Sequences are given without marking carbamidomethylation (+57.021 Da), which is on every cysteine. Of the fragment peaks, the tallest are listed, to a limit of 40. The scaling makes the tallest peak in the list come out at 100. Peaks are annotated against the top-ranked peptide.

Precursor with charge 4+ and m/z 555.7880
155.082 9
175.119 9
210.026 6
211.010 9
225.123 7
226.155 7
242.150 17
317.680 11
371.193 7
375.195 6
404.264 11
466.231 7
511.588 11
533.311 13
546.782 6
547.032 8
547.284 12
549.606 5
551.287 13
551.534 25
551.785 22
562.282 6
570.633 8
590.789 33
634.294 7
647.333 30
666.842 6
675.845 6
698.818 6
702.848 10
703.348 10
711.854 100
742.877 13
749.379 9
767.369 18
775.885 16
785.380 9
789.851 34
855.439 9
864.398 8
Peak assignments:
404.264,y3
533.311,y4
317.680,y5++
749.379,y6
375.195,y6++
864.398,y7
742.877,y13++
855.439,y15++
570.633,y15+++
785.380,b15-NH3++
551.287,prec-H2O++++
551.534,prec-NH3++++
551.785,prec-NH3++++ 13C
ID: QDGPLPKPHSVSLN[+0.9840]DTETRK
P(correct): 90%
Other possibilities: -
Mods: deamidation on N14; Formula: C94H154N28O34; Theoretical neutral mass: 2219.1182 Da; Explained intensity: 28%; Cleavages seen: 7 of 19; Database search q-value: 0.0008; Observed mass: 2219.123 Da; Order not fixed by the main ion series: Q1-L5, P6-K7, P8-L13, T18-K20

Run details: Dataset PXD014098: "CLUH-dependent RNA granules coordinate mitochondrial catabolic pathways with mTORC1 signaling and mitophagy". The sample was obtained from Mus musculus. Conditions of this sample: material: primary hepatocytes; genotype: liver-specific Cluh knockout. The peptides result from digestion with trypsin. The mass spectrometer used was Q Exactive, with HCD as the fragmentation method.